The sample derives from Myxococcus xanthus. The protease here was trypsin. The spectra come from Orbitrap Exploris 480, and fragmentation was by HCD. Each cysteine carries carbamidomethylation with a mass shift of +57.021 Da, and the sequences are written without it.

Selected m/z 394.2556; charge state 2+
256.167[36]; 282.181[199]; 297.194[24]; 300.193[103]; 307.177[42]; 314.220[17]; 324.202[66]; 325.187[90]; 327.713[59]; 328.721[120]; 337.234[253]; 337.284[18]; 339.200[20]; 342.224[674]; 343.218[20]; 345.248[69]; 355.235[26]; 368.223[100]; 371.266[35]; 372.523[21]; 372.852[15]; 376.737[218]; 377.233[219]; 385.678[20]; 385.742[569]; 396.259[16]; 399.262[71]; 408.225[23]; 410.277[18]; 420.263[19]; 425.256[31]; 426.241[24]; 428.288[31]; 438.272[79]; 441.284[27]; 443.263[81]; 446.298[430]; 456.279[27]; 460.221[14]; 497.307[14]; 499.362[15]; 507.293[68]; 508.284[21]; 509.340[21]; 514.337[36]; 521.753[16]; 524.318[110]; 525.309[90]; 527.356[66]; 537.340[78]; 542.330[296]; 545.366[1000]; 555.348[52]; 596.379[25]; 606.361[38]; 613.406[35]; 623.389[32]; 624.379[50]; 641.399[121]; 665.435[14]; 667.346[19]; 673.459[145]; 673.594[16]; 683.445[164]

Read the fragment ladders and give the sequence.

A neutral mass of 786.497 Da follows from the precursor at m/z 394.2556 with charge 2+.

y ladder from the C-terminus, baseline water + proton = 19.018:
y ion 345.248: +326.230 = residues not identified by this step
y ion 446.298: +101.050 = T
y ion 545.366: +99.068 = V
y ion 673.459: +128.093 = K
Taking the last y ion from MH+ leaves 114.04 = N

b fragments, read from the N-terminus, starting with one proton (1.007):
b ion 443.263: +442.256 = residues not identified by this step
b ion 542.330: +99.067 = V
b ion 641.399: +99.069 = V
Going from the last b ion to the whole peptide (MH+ minus water): 128.09 = K

Sequence matched: NKVTVVK (theoretical mass 786.496 Da).

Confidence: secure
Peak annotations:
y5	545.366
precursor-NH3²⁺	385.742
y4	446.298
b5	542.330
y6²⁺	337.234
internal VTV-H2O	282.181
y6	673.459
b6	641.399
y6-NH3²⁺	328.721
b5-H2O	524.318
internal VTV	300.193
b3-NH3	325.187
b5-NH3	525.309
b4	443.263
internal VTVV	399.262
y3	345.248
b3-H2O	324.202
y5-H2O	527.356
a5	514.337
a6	613.406
b6-H2O	623.389
y4-H2O	428.288
a3	314.220